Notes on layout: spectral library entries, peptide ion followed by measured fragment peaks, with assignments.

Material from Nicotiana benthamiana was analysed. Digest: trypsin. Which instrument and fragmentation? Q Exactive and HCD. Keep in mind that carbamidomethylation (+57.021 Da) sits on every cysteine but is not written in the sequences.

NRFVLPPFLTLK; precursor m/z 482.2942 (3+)
166.09 : 4, 175.12 : 4, 185.16 : 2, 187.14 : 3 <LT-CO internal>
195.11 : 2 <PP internal>, 197.13 : 2 <LT-H2O internal>, 200.10 : 3, 201.12 : 4
211.14 : 2 <LP internal>, 215.14 : 5 <LT internal>, 217.08 : 2, 217.13 : 7 <PF-CO internal>
227.18 : 2, 229.12 : 2, 235.14 : 2, 243.13 : 2
245.13 : 12 <PF internal>, 245.15 : 5, 254.12 : 6 <b(2)-NH3>, 260.20 : 7 <y(2)>
261.16 : 3 <FL internal>, 271.15 : 14 <b(2)>, 342.18 : 2 <PPF internal>, 344.20 : 4
358.21 : 8 <PFL internal>, 359.73 : 8 <y(6)(2+)>, 361.24 : 10 <y(3)>, 364.22 : 3 <b(6)(2+)>
390.22 : 4 <a(3)>, 401.20 : 4 <b(3)-NH3>, 408.26 : 37 <y(7)(2+)>, 418.22 : 27 <b(3)>
418.27 : 3, 427.27 : 3, 438.24 : 3, 441.25 : 9
455.26 : 8 <LPPF internal>, 459.26 : 9 <PFLT internal>, 474.33 : 9 <y(4)>, 489.29 : 30 <a(4)>
500.26 : 2 <b(4)-NH3>, 516.30 : 6, 517.29 : 92 <b(4)>, 538.30 : 5
544.35 : 4, 547.31 : 3, 554.33 : 5, 556.31 : 9 <PPFLT internal>
572.34 : 3 <PFLTL internal>, 590.34 : 3, 602.38 : 45 <a(5)>, 614.34 : 4
621.40 : 9 <y(5)>, 630.37 : 100 <b(5)>, 641.40 : 4, 651.39 : 5
669.40 : 6 <PPFLTL internal>, 687.40 : 6, 700.45 : 2, 702.38 : 4
718.45 : 73 <y(6)>, 763.38 : 9, 797.49 : 4 <y(7)-H2O>, 815.50 : 57 <y(7)>
Match confidence: 0.99

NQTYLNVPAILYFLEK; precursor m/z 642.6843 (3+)
159.09 : 8, 169.10 : 44, 171.11 : 19, 172.11 : 8
175.12 : 19, 199.18 : 16, 227.17 : 11, 228.13 : 10
233.17 : 12, 243.11 : 20 <b(2)>, 248.16 : 8, 249.16 : 9
258.15 : 9 <y(2)-H2O>, 261.16 : 11, 265.12 : 12, 282.18 : 22 <PAI internal>
307.67 : 11, 326.14 : 13 <b(3)-H2O>, 341.22 : 13, 344.16 : 11 <b(3)>
356.19 : 44, 389.24 : 8 <y(3)>, 424.22 : 9 <LYF internal>, 486.28 : 13
489.21 : 12 <b(4)-H2O>, 507.22 : 11 <b(4)>, 536.30 : 18 <y(4)>, 547.32 : 19 <y(9)(2+)>
614.33 : 22, 620.31 : 14 <b(5)>, 690.37 : 15, 694.36 : 8
699.37 : 35 <y(5)>, 699.82 : 10, 711.38 : 100, 716.33 : 8 <b(6)-H2O>
731.33 : 9, 734.35 : 13 <b(6)>, 776.40 : 9, 777.40 : 20
780.40 : 8, 787.39 : 9, 796.35 : 11, 799.38 : 9
812.46 : 33 <y(6)>, 816.40 : 11 <b(7)-NH3>, 824.46 : 8, 833.41 : 17 <b(7)>
848.45 : 14, 849.44 : 15, 854.43 : 9, 877.38 : 32
878.36 : 9, 890.47 : 10, 920.49 : 15, 921.46 : 9
925.54 : 33 <y(7)>, 926.54 : 18, 969.52 : 8, 971.52 : 13
987.53 : 8, 996.57 : 27 <y(8)>, 1082.50 : 11, 1093.63 : 60 <y(9)>
Match confidence: 0.99

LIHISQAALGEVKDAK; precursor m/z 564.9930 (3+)
173.13 : 48, 175.12 : 4, 199.18 : 6 <a(2)>, 200.14 : 2 <y(2)-H2O>
201.12 : 14 <y(2)-NH3>, 218.15 : 14 <y(2)>, 223.15 : 5, 228.10 : 2
229.12 : 2, 248.07 : 3, 251.15 : 5, 316.15 : 4 <y(3)-NH3>
333.18 : 3 <y(3)>, 364.23 : 10 <b(3)>, 373.71 : 3 <y(7)(2+)>, 382.22 : 3 <b(7)(2+)>
430.25 : 2 <y(8)(2+)>, 456.29 : 2, 461.27 : 4 <y(4)>, 477.24 : 3
477.32 : 2 <b(4)>, 489.60 : 3 <y(14)(3+)>, 489.94 : 4 <y(14)(3+) M+1>, 514.26 : 2
525.31 : 2, 529.26 : 4, 537.28 : 3, 546.34 : 2 <b(5)-H2O>
560.34 : 5 <y(5)>, 567.80 : 5, 600.30 : 3, 608.31 : 5
609.33 : 2, 625.33 : 4, 632.33 : 9, 642.35 : 2
650.36 : 2, 661.36 : 4, 665.38 : 2 <y(13)(2+)>, 674.40 : 2 <b(6)-H2O>
688.87 : 20, 692.41 : 4 <b(6)>, 721.40 : 3, 724.37 : 2
724.87 : 2, 733.90 : 5 <y(14)(2+)>, 737.37 : 3, 737.87 : 6
746.38 : 100, 763.44 : 11 <b(7)>, 790.40 : 4, 816.46 : 2 <b(8)-H2O>
834.48 : 12 <b(8)>, 859.49 : 10 <y(8)>, 887.51 : 2, 896.50 : 2
897.48 : 2, 930.53 : 5 <y(9)>, 953.46 : 2, 978.50 : 7
999.51 : 3, 1001.57 : 3 <y(10)>, 1112.59 : 2 <y(11)-NH3>, 1216.65 : 2 <y(12)>
Match confidence: 0.99